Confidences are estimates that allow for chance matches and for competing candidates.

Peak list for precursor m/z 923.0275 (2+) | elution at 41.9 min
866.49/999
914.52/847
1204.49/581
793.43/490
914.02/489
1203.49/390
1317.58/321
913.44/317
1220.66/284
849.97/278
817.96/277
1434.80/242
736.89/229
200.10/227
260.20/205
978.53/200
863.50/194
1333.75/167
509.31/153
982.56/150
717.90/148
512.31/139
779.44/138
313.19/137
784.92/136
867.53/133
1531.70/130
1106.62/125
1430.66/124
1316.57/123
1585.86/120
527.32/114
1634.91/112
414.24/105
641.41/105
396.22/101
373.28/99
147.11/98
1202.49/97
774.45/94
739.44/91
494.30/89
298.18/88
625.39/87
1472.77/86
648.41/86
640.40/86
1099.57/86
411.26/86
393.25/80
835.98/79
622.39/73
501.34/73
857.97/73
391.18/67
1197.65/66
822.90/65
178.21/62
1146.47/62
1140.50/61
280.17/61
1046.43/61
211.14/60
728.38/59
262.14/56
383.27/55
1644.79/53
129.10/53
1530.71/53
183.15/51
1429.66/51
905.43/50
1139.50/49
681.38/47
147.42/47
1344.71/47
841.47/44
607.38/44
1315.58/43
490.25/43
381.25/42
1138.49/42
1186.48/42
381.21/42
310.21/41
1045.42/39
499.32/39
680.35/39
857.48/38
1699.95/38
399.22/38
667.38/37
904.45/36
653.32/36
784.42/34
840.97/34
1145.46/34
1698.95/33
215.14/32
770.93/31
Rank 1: IPSITLNKDSQFQIIK, 99%
Monoisotopic mass: 1844.0407 Da; Explained intensity: 62%; Bonds covered: 14 of 15; Neutral mass: 1844.040 Da
Fragment matches: y(1) at 147.11, y(2) at 260.20, y(3) at 373.28, y(4) at 501.34, y(5) at 648.41, y(7) at 863.50, y(8) at 978.53, y(9) at 1106.62, y(10) at 1220.66, y(11) at 1333.75, y(11)^2+ at 667.38, y(12) at 1434.80, y(12)^2+ at 717.90, y(13)^2+ at 774.45, y(14) at 1634.91, y(14)^2+ at 817.96, y(15)^2+ at 866.49, b(2) at 211.14, b(3) at 298.18, b(4) at 411.26, b(5) at 512.31, b(6) at 625.39, b(7) at 739.44, b(8) at 867.53, b(9) at 982.56, b(11) at 1197.65, b(12) at 1344.71, b(13) at 1472.77, b(13)^2+ at 736.89, b(14) at 1585.86, b(14)^2+ at 793.43, b(15) at 1698.95, b(15)^2+ at 849.97, y(1)-H2O at 129.10, y(15)-H2O^2+ at 857.48, y(15)-NH3^2+ at 857.97, b(3)-H2O at 280.17, b(4)-H2O at 393.25, b(5)-H2O at 494.30, b(6)-H2O at 607.38, b(13)-NH3^2+ at 728.38, b(14)-H2O^2+ at 784.42, b(14)-NH3^2+ at 784.92, b(15)-H2O^2+ at 840.97, b(15)-NH3^2+ at 841.47, a(2) at 183.15, a(4) at 383.27, parent-H2O^2+ at 914.02, parent-NH3^2+ at 914.52, IT internal at 215.14, PSIT internal at 399.22, b(15) isotope at 1699.95

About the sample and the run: Conditions of this sample: run type: standard. Method used for fragmentation: HCD. Sample: chemically synthesised peptides.